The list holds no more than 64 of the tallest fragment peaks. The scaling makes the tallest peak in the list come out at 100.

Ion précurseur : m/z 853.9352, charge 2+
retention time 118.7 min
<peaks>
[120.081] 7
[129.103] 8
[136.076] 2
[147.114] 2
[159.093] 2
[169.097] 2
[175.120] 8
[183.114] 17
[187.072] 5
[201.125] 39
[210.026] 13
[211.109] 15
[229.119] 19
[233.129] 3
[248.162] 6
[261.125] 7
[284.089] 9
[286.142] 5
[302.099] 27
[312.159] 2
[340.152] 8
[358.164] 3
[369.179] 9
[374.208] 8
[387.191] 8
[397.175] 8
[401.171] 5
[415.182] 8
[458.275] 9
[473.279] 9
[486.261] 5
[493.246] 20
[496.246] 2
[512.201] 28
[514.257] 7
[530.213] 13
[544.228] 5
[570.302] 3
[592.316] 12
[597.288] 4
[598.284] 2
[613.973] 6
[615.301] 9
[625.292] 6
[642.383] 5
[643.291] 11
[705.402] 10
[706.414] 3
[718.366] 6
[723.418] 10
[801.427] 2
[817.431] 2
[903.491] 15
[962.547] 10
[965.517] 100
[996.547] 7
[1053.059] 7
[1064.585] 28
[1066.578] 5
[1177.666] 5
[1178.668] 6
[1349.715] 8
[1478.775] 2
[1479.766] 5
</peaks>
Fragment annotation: y1-H2O (129.103), imm(Y) (136.076), y1 (147.114), EG internal (187.072), a2 (201.125), b2-H2O (211.109), b2 (229.119), PY-CO internal (233.129), y2 (248.162), PY internal (261.125), EGD-H2O internal (284.089), VEG internal (286.142), EGD internal (302.099), b3-H2O (340.152), b3 (358.164), PYL internal (374.208), a4 (387.191), b4-H2O (397.175), VEGD internal (401.171), b4 (415.182), IVPY internal (473.279), y4 (493.246), b5-H2O (512.201), b5 (530.213), y5 (592.316), a6 (615.301), b6-H2O (625.292), b6 (643.291), y6 (705.402), PYLVNM internal (718.366), y8 (965.517), y9 (1064.585), y10 (1177.666), y10 iso1 (1178.668), y12 (1349.715), y13 (1478.775)
Matches:
- EVEGDIVPYLVNMTK: near certain, 99%
PTMs: none
Theoretical neutral mass: 1705.8597 Da
Mass error: -2.2 ppm
Matched intensity: 73%
Measured neutral mass: 1705.856 Da
Order taken from the database: E1-V2, P8-Y9, N12-M13

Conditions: The protein sample was treated with trypsin for digestion. Which instrument? Q Exactive.